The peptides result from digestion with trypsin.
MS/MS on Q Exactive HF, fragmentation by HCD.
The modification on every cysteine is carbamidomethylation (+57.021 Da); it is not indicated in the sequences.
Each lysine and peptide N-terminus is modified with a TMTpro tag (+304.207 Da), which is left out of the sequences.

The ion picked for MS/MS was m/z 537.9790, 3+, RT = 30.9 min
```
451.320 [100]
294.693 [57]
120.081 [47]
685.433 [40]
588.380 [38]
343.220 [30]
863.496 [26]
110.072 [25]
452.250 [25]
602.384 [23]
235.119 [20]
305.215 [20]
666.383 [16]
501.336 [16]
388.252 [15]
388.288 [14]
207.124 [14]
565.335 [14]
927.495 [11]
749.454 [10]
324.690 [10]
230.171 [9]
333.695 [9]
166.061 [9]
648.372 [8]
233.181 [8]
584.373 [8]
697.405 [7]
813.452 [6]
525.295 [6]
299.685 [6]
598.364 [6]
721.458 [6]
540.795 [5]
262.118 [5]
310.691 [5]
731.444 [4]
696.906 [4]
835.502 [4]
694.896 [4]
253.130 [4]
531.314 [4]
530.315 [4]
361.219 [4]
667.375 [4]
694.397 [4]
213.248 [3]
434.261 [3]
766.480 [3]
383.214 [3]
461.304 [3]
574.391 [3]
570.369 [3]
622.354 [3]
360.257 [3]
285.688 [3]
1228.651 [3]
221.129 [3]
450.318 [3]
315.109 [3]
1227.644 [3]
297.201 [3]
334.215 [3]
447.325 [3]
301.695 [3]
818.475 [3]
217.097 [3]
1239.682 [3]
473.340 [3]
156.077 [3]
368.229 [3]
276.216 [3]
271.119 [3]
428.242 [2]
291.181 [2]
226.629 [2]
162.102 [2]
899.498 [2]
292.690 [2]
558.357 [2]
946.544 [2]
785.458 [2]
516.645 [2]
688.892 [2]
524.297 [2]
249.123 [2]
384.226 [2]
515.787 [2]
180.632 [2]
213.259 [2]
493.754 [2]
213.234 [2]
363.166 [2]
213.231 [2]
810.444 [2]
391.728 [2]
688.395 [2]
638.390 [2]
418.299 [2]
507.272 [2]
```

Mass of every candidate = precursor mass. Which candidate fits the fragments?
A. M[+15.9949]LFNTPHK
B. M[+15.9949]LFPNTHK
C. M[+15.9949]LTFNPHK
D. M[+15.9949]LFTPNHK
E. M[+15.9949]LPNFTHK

(C)

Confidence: secure
Peak annotations: 110.072 immonium H, 120.081 immonium F, 207.124 int(PH-CO), 221.129 int(TF-CO), 235.119 int(PH), 249.123 int(TF), 262.118 int(FN), 294.693 y2²⁺, 305.215 tag ion, 343.220 y3²⁺, 363.166 int(TFN), 391.728 y4-NH3²⁺, 451.320 y1, 452.250 b1, 501.336 b2-CH4SO, 515.787 y6-NH3²⁺, 516.645 precursor-CH4SO³⁺, 524.297 y6²⁺, 565.335 b2, 570.369 y2-H2O, 588.380 y2, 602.384 b3-CH4SO, 638.390 a3, 648.372 b3-H2O, 666.383 b3, 685.433 y3, 749.454 b4-CH4SO, 785.458 a4, 813.452 b4, 863.496 b5-CH4SO, 899.498 a5, 927.495 b5, 946.544 y5